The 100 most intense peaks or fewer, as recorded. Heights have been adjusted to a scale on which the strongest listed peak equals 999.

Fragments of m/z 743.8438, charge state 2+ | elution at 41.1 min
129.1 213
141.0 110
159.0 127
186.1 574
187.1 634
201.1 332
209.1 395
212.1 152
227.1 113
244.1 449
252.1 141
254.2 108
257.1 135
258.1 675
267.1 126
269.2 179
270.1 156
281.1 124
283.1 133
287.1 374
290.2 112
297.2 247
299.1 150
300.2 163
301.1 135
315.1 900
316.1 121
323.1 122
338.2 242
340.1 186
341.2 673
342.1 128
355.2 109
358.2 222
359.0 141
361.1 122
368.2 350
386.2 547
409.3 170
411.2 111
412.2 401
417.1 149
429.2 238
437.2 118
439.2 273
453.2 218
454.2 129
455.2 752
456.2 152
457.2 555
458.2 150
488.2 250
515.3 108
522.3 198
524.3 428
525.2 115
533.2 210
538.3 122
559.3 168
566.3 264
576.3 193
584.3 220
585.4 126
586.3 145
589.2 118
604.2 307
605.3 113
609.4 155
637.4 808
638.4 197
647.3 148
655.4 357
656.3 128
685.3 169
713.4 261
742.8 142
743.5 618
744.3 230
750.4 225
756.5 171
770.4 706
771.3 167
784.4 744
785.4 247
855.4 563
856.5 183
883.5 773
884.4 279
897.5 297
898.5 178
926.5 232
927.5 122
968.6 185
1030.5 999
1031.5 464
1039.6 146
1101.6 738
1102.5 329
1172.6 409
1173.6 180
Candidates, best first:
#1 AGGEAAFIDAEHALD (prob. 99%)
PTMs: none
Theoretical neutral mass: 1485.6736 Da
Error: -0.4 ppm
Share of listed intensity explained: 43%
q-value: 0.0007
Protein match: Protein RecA (recA, B8I7D2)
Observed mass: 1485.673 Da
Cleavage: one end was not made by the enzyme
Annotated peaks:
mz,ion
1030.5,y9
315.1,b4
883.5,y8
455.2,y4
1101.6,y10
770.4,y7
186.1,b3
457.2,b6
386.2,b5
1031.5,y9 isotope
1172.6,y11
655.4,y6
368.2,b5-H2O
1102.5,y10 isotope
604.2,b7
884.4,y8 isotope
439.2,b6-H2O
566.3,y5-H2O
297.2,b4-H2O
429.2,a6
358.2,a5
584.3,y5
129.1,b2
1173.6,y11 isotope
771.3,y7 isotope
300.2,y3-H2O
456.2,y4 isotope
458.2,b6 isotope
586.3,b7-H2O
656.3,y6 isotope
437.2,y4-H2O
605.3,b7 isotope

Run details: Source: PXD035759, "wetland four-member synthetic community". Experimental condition: organism: Ruminiclostridium cellulolyticum + Desulfovibrio vulgaris + Methanospirillum hungatei + Methanosaeta concilii; strain: H10 + Hildenborough + JF-1 + GP6; material: cells (quad-culture cell pellet); medium: modified VM medium with 10 g/L cellulose. enzyme=trypsin. Fragment spectra were generated by HCD and measured on LTQ Orbitrap Elite. The fragment scans are low resolution (about ±0.5 m/z).